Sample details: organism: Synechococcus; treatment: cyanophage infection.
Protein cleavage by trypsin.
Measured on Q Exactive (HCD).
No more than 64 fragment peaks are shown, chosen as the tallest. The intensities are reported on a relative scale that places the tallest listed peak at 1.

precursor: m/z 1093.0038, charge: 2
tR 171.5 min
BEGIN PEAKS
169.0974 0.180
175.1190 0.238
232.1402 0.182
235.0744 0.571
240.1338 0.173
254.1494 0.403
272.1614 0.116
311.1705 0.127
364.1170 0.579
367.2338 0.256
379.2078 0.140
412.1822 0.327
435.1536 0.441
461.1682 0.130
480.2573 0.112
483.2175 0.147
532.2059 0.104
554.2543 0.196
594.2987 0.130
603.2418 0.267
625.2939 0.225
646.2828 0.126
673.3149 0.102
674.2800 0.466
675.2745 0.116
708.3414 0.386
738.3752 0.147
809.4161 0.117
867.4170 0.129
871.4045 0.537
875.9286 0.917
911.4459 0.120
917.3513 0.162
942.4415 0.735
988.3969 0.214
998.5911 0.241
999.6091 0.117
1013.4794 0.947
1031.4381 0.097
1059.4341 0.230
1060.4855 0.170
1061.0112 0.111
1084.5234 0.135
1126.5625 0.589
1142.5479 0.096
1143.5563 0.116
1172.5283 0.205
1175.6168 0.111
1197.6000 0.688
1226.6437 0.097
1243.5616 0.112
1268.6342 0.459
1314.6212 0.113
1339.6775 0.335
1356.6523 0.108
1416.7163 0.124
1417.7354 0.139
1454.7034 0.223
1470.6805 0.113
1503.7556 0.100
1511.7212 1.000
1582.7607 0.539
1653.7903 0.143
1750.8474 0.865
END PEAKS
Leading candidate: AM[Dioxidation]EAPAAGDAAALAAYNNTFGR - fairly confident
Formula: C92H141N27O33S | Error: +1.1 ppm | Bond coverage: 20 of 21 | Observed mass: 2183.993 Da | Stretches of unproven order: A1-M2
Annotated peaks: 169.0974 (internal AP), 175.1190 (y1+), 232.1402 (y2+), 235.0744 (b2+), 240.1338 (internal APA), 311.1705 (internal APAA), 364.1170 (b3+), 379.2078 (y3+), 412.1822 (internal PAAGD), 435.1536 (b4+), 461.1682 (internal M[Dioxidation]EAP), 480.2573 (y4+), 483.2175 (internal PAAGDA), 532.2059 (b5+), 594.2987 (y5+), 603.2418 (b6+), 646.2828 (a7+), 674.2800 (b7+), 708.3414 (y6+), 867.4170 (y18-NH3++), 871.4045 (y7+), 875.9286 (y18++), 911.4459 (y19++), 942.4415 (y8+), 988.3969 (b11+), 1013.4794 (y9+), 1031.4381 (a12+), 1059.4341 (b12+), 1126.5625 (y10+), 1172.5283 (b13+), 1197.6000 (y11+), 1243.5616 (b14+), 1268.6342 (y12+), 1339.6775 (y13+), 1454.7034 (y14+), 1511.7212 (y15+), 1582.7607 (y16+), 1653.7903 (y17+), 1750.8474 (y18+)